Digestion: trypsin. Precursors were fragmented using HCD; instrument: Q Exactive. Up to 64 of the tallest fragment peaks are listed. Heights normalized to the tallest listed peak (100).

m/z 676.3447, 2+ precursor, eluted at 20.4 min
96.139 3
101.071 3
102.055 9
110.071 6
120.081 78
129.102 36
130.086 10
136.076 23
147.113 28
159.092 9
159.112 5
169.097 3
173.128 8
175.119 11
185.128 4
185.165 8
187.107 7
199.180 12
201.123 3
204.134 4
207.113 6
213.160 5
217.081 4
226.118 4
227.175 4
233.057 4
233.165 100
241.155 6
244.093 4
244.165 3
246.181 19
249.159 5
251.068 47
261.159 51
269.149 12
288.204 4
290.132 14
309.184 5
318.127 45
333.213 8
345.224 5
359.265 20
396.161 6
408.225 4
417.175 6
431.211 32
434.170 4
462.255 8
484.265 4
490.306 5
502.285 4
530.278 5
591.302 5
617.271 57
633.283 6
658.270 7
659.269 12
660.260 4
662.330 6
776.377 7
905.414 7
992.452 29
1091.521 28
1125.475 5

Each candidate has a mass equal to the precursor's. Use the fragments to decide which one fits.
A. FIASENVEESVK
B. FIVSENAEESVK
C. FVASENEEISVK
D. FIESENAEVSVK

Candidate B: FIVSENAEESVK. Series b and y, matched ions: 7 for A, 11 for B, 3 for C and 5 for D.

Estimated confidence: 99%
Assignments: 102.06 imm(E); 120.08 imm(F); 129.10 y1-H2O; 130.09 y1-NH3; 147.11 y1; 159.11 internal-VS-CO; 169.10 internal-VS-H2O; 185.17 internal-IV-CO; 187.11 internal-VS; 213.16 internal-IV; 217.08 internal-SE; 233.17 a2; 244.09 internal-EN; 246.18 y2; 261.16 b2; 333.21 y3; 462.26 y4; 591.30 y5; 662.33 y6; 776.38 y7; 905.41 y8; 992.45 y9; 1091.52 y10